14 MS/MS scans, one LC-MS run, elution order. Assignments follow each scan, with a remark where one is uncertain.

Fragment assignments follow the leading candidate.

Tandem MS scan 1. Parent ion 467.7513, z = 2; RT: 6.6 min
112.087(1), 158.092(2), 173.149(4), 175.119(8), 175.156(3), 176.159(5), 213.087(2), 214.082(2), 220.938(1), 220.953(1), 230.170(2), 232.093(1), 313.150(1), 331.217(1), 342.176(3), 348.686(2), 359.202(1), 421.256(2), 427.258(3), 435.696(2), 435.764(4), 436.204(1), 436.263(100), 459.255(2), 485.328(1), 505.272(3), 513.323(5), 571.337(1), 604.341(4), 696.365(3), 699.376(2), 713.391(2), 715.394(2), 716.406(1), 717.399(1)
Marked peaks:
ion	m/z
y_1	175.119
y_6	604.341
y_5	505.272
b_3-H2O	214.082
y_1-NH3	158.092
immonium R-NH3	112.087
b_4-H2O	313.150
b_3	232.093
Assignment: SGSVVTAGTR (0.85); alternatively another sequence or form (0.15)

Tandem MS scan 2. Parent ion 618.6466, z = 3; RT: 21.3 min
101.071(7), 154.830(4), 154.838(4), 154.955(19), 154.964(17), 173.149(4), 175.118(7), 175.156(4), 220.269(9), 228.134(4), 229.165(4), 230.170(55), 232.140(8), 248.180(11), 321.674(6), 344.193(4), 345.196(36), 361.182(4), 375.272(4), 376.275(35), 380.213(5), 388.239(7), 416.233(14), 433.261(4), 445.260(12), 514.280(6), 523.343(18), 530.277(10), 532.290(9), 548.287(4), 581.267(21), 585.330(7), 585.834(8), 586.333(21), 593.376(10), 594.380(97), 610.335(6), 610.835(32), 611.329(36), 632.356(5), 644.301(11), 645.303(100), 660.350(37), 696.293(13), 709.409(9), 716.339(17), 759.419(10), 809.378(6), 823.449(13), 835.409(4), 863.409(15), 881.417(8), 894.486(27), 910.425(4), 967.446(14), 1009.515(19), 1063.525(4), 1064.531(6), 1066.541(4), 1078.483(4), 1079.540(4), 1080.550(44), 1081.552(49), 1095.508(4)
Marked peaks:
ion	m/z
whole tag	230.170
b_5	660.350
y_5	581.267
y_9	967.446
y_6	696.293
b_3	445.260
b_6	759.419
b_4	532.290
y_1	175.118
immonium Q	101.071
b_4-H2O	514.280
y_7	809.378
a_5	632.356
y_8	910.425
y_10	1095.508
y_10-NH3	1078.483
y_3	361.182
Assignment: (tmt)-SGASQVQGTIN(deam)GYGER (0.90)

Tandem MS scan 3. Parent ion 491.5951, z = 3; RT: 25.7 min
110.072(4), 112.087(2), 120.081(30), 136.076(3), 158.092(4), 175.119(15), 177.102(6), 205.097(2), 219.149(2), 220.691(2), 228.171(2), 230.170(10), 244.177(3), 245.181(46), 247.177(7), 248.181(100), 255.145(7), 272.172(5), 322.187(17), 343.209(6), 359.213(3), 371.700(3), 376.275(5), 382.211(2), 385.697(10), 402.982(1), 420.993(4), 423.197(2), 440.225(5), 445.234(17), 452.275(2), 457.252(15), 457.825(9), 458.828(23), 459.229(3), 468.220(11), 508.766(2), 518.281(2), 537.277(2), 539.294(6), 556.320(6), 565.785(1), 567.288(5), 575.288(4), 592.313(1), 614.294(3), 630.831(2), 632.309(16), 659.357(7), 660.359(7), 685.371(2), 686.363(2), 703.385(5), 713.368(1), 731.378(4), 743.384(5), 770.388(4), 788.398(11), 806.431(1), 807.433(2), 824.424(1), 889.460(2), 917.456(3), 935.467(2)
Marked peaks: -
Assignment: unidentified

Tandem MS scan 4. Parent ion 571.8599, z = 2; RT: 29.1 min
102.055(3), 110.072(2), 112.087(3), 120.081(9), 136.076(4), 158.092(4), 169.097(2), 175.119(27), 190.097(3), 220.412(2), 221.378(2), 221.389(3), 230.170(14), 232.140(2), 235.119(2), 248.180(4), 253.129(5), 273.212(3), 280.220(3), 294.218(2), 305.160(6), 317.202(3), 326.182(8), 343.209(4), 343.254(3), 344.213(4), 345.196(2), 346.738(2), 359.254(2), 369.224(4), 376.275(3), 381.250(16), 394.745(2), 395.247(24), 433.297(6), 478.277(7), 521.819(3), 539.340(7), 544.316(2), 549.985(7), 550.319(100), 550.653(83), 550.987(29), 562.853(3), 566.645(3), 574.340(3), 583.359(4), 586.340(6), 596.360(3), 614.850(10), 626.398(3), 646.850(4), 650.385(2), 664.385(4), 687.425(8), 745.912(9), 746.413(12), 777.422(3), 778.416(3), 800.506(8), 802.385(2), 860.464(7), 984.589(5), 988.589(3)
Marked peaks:
ion	m/z
y_1	175.119
whole tag	230.170
y_3-NH3	326.182
b_5	687.425
b_6	800.506
y_1-NH3	158.092
y_3	343.209
b_1	317.202
immonium R-NH3	112.087
b_4	574.340
parent-H2O(2+)	562.853
y_6	626.398
Assignment: (tmt)-STVGLIPAR (0.80); alternatively another sequence or form (0.20)

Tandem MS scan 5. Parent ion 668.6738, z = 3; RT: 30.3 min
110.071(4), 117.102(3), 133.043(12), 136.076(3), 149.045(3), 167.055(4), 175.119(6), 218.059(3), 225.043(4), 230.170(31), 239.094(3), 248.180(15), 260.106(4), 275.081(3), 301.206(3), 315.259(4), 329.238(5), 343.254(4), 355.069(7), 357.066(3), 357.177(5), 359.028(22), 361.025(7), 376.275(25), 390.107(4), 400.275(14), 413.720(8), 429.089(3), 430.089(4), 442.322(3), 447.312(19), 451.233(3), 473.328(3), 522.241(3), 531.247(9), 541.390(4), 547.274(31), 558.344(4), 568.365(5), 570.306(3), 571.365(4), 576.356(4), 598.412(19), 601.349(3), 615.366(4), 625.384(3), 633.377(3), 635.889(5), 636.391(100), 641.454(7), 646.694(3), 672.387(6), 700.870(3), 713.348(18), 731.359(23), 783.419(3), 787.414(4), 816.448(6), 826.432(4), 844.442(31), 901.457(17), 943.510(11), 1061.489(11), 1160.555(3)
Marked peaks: -
Assignment: unknown

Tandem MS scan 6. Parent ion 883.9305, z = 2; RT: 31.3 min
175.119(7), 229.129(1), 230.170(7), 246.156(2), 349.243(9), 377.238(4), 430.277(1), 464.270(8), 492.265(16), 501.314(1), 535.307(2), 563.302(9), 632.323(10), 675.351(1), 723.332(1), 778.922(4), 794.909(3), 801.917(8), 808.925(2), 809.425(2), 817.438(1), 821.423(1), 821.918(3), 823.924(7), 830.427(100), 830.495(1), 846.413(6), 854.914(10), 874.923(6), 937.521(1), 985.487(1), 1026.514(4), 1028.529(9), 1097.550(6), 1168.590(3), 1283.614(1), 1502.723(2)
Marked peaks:
ion	m/z
b_2	492.265
b_3	563.302
a_1	349.243
a_2	464.270
whole tag	230.170
y_1	175.119
parent-H2O(2+)	874.923
b_1	377.238
a_3	535.307
y_2	246.156
y_2-NH3	229.129
y_5	501.314
b_4	723.332
y_8	817.438
y_4	430.277
Assignment: (tmt)-FDAC(cam)P(ox)NGC(cam)VAAIAR (0.75); alternatively another sequence or form (0.25)

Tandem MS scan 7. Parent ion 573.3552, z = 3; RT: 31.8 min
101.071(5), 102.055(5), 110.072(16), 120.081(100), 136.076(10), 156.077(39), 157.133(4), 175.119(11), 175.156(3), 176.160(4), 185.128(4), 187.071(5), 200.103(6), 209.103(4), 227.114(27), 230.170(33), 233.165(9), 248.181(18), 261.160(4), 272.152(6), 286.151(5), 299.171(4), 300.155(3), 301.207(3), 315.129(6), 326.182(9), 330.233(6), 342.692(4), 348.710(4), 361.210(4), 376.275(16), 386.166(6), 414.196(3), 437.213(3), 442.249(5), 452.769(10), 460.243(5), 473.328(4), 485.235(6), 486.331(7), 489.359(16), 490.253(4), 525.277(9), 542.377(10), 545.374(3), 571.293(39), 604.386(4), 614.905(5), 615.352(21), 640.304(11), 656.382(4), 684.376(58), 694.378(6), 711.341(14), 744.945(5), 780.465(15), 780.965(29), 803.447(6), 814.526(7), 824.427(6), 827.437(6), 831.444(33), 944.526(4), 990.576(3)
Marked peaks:
ion	m/z
whole tag	230.170
b_7(2+)	615.352
y_2	489.359
y_1	376.275
b_4(2+)	452.769
y_5	814.526
y_7(2+)	614.905
immonium E	102.055
b_2	490.253
y_3	604.386
b_1	361.210
Assignment: (tmt)-MEGK(tmt)PIDIK(tmt) (0.85); alternatively another sequence or form (0.15)

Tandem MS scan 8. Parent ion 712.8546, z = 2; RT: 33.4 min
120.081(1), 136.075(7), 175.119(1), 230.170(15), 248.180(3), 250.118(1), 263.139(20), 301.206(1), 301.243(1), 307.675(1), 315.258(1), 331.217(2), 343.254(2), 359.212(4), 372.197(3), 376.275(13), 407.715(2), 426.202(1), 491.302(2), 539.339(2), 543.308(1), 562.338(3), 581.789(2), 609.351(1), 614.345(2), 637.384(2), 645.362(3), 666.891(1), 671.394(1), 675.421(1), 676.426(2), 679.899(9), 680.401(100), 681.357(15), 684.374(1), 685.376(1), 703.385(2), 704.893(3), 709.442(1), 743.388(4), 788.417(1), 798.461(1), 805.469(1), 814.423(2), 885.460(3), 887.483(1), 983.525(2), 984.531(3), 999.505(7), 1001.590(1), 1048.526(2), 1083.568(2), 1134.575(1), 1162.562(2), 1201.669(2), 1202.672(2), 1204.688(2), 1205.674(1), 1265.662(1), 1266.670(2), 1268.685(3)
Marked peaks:
ion	m/z
y_2	263.139
whole tag	230.170
immonium Y	136.075
b_8	999.505
b_5	743.388
b_7	885.460
b_6	814.423
b_4	614.345
b_9	1162.562
b_3	543.308
a_9	1134.575
y_3	426.202
immonium F	120.081
b_1	301.206
Assignment: (tmt)-AQNAEAANYPF (0.99)

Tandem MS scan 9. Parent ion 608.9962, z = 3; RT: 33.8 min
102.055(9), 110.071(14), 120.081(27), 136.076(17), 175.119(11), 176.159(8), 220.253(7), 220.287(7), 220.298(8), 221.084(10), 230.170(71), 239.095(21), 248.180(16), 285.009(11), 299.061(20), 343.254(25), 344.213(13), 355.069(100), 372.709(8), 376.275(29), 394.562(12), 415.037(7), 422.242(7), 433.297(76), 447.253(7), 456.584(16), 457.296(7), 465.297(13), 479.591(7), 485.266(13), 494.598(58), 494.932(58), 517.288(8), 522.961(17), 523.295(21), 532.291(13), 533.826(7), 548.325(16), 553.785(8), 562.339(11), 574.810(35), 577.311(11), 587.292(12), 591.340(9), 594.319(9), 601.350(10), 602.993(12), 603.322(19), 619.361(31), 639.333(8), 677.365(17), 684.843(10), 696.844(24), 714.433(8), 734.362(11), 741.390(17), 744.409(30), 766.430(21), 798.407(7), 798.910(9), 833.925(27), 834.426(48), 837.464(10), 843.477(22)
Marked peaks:
ion	m/z
y_2	433.297
whole tag	230.170
y_1	376.275
parent-NH3(3+)	603.322
y_4	677.365
y_12(2+)	741.390
y_3	548.325
b_1	344.213
parent-H2O(3+)	602.993
y_11(2+)	684.843
b_4	601.350
immonium E	102.055
b_5	714.433
b_2	457.296
Assignment: (tmt)-NIGSLPVTDEDGK(tmt) with a sodium ion in place of a proton (+21.982 Da) (unlocalised) (0.90)

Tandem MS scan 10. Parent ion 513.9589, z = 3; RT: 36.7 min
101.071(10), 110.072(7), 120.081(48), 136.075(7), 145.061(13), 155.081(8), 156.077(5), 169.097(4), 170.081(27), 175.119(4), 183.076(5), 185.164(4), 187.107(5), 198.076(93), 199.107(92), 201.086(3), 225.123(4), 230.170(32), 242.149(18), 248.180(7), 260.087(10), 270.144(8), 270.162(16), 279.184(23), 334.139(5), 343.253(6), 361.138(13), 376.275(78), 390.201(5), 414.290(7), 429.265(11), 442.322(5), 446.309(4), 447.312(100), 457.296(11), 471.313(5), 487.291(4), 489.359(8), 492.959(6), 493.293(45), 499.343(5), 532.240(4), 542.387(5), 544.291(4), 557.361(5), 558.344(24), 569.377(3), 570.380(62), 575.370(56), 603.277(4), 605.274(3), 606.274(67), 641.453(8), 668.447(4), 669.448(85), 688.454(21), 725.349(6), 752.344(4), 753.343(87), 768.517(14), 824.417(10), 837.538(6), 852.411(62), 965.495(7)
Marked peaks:
ion	m/z
y_2	447.312
b_4	753.343
y_1	376.275
b_3	606.274
b_5	852.411
y_3	575.370
immonium F	120.081
whole tag	230.170
y_3-NH3	558.344
y_4	688.454
internal LQ	242.149
immonium Q	101.071
a_5	824.417
b_6	965.495
a_4	725.349
y_3-H2O	557.361
b_1	390.201
Assignment: (tmt)-C(cam)TDFVLQAK(tmt) (0.99)

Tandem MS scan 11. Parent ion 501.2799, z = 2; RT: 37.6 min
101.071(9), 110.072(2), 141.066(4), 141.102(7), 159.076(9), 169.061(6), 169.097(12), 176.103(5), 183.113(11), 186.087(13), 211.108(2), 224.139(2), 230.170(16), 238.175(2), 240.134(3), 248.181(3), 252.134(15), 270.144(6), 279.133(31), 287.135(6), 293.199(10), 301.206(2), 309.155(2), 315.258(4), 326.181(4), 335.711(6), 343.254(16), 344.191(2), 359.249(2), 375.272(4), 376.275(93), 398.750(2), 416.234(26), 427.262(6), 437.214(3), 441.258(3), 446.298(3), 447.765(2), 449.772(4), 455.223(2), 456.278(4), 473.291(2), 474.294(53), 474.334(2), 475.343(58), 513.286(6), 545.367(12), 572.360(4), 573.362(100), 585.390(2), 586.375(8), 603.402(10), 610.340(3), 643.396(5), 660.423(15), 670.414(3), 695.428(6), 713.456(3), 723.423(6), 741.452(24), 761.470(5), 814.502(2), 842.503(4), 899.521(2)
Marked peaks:
ion	m/z
y_2	279.133
b_2	416.234
whole tag	230.170
b_3	513.286
a_5	695.428
b_5	723.423
b_4	610.340
b_1	301.206
Assignment: (tmt)-ADPPIPY (0.40); alternatively another sequence or form (0.60)

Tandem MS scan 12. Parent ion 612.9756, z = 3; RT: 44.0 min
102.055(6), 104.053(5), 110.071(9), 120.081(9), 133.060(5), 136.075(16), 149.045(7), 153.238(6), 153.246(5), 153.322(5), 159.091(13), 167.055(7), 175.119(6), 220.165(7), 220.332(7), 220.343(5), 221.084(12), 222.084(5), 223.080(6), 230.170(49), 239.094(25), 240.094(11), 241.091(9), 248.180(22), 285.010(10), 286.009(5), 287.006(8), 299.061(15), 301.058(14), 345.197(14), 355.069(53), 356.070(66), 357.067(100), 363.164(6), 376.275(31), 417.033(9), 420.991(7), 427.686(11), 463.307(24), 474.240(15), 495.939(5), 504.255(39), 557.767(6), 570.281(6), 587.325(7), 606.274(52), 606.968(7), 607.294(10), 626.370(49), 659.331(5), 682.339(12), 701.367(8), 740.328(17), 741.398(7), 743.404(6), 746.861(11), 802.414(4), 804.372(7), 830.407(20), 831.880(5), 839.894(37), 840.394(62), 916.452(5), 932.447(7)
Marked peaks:
ion	m/z
whole tag	230.170
y_3	626.370
y_6(2+)	504.255
y_1	376.275
y_2	463.307
b_5	830.407
immonium Y	136.075
b_2	474.240
b_1	345.197
y_9(2+)	682.339
y_10(2+)	746.861
parent-NH3(3+)	607.294
b_4	701.367
b_3	587.325
parent-H2O(3+)	606.968
immonium E	102.055
immonium M	104.053
a_5	802.414
Assignment: (tmt)-DELNELMDYSK(tmt) and a sodium ion in place of a proton (+21.982 Da), position not fixed by the fragments (0.90)

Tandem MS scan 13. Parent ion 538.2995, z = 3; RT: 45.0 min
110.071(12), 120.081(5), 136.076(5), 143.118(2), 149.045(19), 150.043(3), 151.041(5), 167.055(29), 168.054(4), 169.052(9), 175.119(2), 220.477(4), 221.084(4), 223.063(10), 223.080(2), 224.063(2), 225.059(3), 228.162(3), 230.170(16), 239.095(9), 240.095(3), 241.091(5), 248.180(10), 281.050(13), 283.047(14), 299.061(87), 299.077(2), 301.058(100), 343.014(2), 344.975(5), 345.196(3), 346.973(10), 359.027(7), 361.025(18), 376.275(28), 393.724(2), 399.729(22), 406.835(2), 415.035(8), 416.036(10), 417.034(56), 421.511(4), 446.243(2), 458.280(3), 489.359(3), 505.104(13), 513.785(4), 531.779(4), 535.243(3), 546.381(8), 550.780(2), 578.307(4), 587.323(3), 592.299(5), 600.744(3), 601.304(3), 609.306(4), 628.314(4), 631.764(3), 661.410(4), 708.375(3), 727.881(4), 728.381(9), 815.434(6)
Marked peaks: -
Assignment: not identified

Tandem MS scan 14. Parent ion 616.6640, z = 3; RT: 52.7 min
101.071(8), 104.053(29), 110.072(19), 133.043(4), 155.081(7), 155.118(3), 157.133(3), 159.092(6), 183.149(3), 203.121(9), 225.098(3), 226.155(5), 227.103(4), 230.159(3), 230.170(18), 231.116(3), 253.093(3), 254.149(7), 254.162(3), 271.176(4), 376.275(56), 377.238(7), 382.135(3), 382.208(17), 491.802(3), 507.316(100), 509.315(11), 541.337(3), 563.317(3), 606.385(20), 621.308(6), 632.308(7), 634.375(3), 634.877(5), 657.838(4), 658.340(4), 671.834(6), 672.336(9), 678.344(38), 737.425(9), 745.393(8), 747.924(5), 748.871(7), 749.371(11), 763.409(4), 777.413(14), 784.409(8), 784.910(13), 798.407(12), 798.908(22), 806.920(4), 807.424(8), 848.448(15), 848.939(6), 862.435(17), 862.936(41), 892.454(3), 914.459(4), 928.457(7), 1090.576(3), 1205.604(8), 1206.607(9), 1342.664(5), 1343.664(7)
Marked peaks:
ion	m/z
whole tag	230.170
y_7(2+)	382.208
b_5	745.393
b_4	632.308
y_7	763.409
y_8	892.454
Assignment: (tmt)-ATDDLPLEGFEALAR isolated at M+1 (0.25); alternatively another sequence or form (0.75)

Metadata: Sample organism: Oceanidesulfovibrio marinus. Sample conditions: run type: fraction series; strain: CS1; material: cells. Protease: trypsin. Tandem mass spectra were obtained on Q Exactive Plus by means of HCD fragmentation.